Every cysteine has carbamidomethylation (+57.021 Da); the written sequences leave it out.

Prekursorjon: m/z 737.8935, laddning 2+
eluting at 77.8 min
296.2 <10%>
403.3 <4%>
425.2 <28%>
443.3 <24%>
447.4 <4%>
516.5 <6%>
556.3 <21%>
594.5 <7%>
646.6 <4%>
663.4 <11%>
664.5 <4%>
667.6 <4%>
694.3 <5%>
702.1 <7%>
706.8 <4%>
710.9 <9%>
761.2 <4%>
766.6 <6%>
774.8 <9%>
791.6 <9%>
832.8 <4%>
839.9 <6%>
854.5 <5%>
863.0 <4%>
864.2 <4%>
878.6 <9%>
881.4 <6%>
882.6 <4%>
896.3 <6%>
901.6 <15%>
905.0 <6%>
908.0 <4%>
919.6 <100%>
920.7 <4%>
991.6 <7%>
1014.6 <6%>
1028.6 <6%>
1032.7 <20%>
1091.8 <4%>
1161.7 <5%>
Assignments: b3-H2O = 296.2, b4-H2O = 425.2, b4 = 443.3, y4 = 447.4, b5 = 556.3, y5 = 594.5, y12++ = 667.6, b8 = 881.4, y8-H2O = 901.6, y8 = 919.6, y8 iso1 = 920.7, y9-H2O = 1014.6, b9 = 1028.6, y9 = 1032.7, y10 = 1161.7
Possible sequences:
* (+27.99)-LATELPDLFQTAK, very likely, 85%
* something unlisted, long shot, 15%
Modified residues: formylation on the N-terminus; Elemental formula: C67H107N15O22; Mass error: +0.6 ppm; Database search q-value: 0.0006; From protein: Tight junction protein 2 (Tjp2, Q9Z0U1); Residues: 729-741; Protein's organism: Mus musculus; Order not fixed by the main ion series: A2-T3, P6-L8, Q10-K13

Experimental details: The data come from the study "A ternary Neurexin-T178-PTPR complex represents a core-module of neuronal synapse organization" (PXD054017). Organisms in this study: Mus musculus and Rattus norvegicus. The peptides come from proteins digested with trypsin. The fragment scans are low resolution (about ±0.5 m/z).